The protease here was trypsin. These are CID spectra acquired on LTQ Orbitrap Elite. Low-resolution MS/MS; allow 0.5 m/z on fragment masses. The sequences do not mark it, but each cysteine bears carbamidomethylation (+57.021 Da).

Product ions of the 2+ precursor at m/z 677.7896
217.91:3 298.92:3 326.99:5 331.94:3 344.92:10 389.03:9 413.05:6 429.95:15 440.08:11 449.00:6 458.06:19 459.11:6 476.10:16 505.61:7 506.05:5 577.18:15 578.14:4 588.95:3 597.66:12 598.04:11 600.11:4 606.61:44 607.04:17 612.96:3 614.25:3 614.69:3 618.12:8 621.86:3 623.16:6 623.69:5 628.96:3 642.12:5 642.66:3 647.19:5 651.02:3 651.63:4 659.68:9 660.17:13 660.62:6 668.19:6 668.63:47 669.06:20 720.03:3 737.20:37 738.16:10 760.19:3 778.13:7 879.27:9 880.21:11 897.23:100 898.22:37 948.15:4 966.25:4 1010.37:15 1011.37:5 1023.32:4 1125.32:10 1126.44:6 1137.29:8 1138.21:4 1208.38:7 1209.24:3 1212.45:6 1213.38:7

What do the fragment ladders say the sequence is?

The precursor at m/z 677.7896, charge 2+, has a neutral mass of 1353.565 Da.

y ions in order from the C-terminus, measured from water plus a proton (19.018):
y2 217.91: +198.89 = a mass that would fit A + K/Q
y3 331.94: +114.03 = N
y4 389.03: +57.09 = G
y5 476.10: +87.07 = S
y6 577.18: +101.08 = T
y7 737.20: +160.02 = C(+57.02)
y8 897.23: +160.03 = C(+57.02)
y9 1010.37: +113.14 = L/I
y10 1125.32: +114.95 = D
y11 1212.45: +87.13 = S
End of the y ladder to MH+: 142.12 = tentatively A + A

Series: b; read from: N-terminus; start: a proton (1.007):
b(n) 344.92: +343.91 = a gap of unknown composition
b(n) 458.06: +113.14 = L/I
b(n) 618.12: +160.06 = C(+57.02)
b(n) 778.13: +160.01 = C(+57.02)
b(n) 879.27: +101.14 = T
b(n) 966.25: +86.98 = S
b(n) 1023.32: +57.07 = G
b(n) 1137.29: +113.97 = N
b(n) 1208.38: +71.09 = A
From the end of the b ladder to the whole peptide (MH+, less water): 128.18 = K/Q

These steps get as far as (142.12 Da)SDLCCTSGNA(K/Q), leaving the gaps open. I and L are not distinguished.

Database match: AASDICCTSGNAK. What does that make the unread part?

- AA: calculated 142.074, observed 142.12
Whole peptide: calculated 1353.565 Da, measured 1353.565.

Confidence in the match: very strong, 99%
Assignments: {"y2": 217.91, "b4-H2O": 326.99, "y3": 331.94, "b4": 344.92, "y4": 389.03, "b5-H2O": 440.08, "y8^2+": 449.00, "b5": 458.06, "y5": 476.10, "y9^2+": 505.61, "y6": 577.18, "y6 M+1": 578.14, "y11-H2O^2+": 597.66, "b6-H2O": 600.11, "y11^2+": 606.61, "b6": 618.12, "y12^2+": 642.12, "precursor-H2O^2+": 668.63, "y7": 737.20, "y7 M+1": 738.16, "b7-H2O": 760.19, "b7": 778.13, "b8": 879.27, "y8-NH3": 880.21, "y8": 897.23, "y8 M+1": 898.22, "b9-H2O": 948.15, "b9": 966.25, "y9": 1010.37, "y9 M+1": 1011.37, "b10": 1023.32, "y10": 1125.32, "y10 M+1": 1126.44, "b11": 1137.29, "b11 M+1": 1138.21, "b12": 1208.38, "b12 M+1": 1209.24, "y11": 1212.45}